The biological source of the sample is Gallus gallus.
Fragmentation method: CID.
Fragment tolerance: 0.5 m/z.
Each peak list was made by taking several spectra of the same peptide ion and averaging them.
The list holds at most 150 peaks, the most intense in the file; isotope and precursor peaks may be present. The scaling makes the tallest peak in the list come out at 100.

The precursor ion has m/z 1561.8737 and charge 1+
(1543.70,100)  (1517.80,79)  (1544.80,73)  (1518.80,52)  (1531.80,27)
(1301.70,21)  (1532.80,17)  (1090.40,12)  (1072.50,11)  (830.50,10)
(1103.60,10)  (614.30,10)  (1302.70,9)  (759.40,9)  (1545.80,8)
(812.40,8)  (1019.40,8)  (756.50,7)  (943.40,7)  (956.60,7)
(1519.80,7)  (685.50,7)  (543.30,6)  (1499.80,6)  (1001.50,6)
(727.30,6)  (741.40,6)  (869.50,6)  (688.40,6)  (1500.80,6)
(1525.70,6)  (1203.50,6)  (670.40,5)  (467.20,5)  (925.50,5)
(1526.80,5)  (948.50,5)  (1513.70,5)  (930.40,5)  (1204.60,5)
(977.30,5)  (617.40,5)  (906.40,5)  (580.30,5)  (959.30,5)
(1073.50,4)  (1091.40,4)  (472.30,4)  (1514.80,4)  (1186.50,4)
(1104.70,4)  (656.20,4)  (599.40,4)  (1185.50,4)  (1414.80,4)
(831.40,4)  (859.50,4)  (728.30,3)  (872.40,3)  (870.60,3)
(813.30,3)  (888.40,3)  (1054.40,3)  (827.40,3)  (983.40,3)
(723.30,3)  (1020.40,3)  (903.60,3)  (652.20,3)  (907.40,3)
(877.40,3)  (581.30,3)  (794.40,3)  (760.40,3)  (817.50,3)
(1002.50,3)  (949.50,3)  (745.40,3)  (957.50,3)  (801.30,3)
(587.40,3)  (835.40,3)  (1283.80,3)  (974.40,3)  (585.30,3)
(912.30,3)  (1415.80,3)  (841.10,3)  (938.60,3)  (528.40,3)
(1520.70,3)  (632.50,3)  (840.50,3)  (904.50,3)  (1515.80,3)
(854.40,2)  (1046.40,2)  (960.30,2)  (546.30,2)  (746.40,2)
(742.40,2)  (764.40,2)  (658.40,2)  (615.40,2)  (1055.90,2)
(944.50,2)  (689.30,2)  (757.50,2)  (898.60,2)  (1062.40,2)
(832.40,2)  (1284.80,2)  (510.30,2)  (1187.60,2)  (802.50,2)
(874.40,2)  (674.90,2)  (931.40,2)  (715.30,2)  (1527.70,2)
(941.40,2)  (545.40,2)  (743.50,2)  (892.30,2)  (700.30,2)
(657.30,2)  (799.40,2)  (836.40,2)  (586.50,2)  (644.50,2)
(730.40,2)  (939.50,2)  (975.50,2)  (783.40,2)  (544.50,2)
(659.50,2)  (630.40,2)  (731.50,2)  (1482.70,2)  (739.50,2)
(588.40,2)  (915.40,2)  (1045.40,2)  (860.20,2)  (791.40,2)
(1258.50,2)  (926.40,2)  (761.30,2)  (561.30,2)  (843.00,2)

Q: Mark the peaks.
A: 614.30 = y6, 1103.60 = y11, 1301.70 = y13 +PT, 1090.40 = b11, 1072.50 = b11-H2O, 1543.70 = precursor-H2O, 615.40 = y6 M+1, 1073.50 = b11-H2O M+1, 1091.40 = b11 M+1, 1104.70 = y11 M+1, 1302.70 = y13 M+1

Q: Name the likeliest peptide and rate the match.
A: FLPTFSLAAAALPSR
How sure: 99%
Other contenders: none

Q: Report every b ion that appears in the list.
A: b11.